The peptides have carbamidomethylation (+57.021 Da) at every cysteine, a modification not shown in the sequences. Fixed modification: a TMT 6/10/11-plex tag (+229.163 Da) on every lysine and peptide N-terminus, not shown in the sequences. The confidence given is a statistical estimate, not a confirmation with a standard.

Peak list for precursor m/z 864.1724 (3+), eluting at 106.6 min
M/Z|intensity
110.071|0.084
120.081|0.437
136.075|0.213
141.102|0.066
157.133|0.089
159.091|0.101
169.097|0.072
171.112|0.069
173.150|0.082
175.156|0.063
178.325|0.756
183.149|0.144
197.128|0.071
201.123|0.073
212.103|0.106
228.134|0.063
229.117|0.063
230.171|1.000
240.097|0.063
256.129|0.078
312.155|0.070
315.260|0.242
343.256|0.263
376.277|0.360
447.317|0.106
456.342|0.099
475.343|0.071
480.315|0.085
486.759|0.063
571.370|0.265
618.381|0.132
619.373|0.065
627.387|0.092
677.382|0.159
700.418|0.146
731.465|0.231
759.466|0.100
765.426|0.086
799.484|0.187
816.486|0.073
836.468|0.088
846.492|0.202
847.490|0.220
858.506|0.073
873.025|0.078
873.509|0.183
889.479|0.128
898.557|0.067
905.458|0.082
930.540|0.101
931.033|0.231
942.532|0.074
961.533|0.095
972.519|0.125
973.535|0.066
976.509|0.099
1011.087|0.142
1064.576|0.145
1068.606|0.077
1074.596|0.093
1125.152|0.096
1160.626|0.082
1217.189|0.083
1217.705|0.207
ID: IIDEVVNKFLDDLGNAK - confident, 99%
Molecular formula: C109[13C]12H199N24[15N]3O34
Precursor error: -1.3 ppm
Protein's organism: Homo sapiens
Observed mass: 2589.495 Da
Order taken from the database: N7-F9, G14-N15
Interpreted peaks:
376.277	y1
447.317	y2
618.381	y4
731.465	y5
846.492	y6
961.533	y7
1074.596	y8
343.256	b1
456.342	b2
571.370	b3
700.418	b4
799.484	b5
898.557	b6
873.025	b11++
930.540	b12++
315.260	a1
858.506	p-NH3+++
120.081	imm(F)
230.171	tag ion
847.490	y6 isotope

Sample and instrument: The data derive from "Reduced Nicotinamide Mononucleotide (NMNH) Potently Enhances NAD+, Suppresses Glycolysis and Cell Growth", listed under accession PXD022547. Organism(s): Homo sapiens. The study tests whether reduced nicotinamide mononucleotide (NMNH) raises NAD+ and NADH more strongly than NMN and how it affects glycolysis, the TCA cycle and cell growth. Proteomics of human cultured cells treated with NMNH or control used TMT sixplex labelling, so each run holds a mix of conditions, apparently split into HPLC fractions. Sample conditions: material: cultured cells. Protease: trypsin. The instrument was Orbitrap Fusion Lumos, and the fragmentation method was HCD.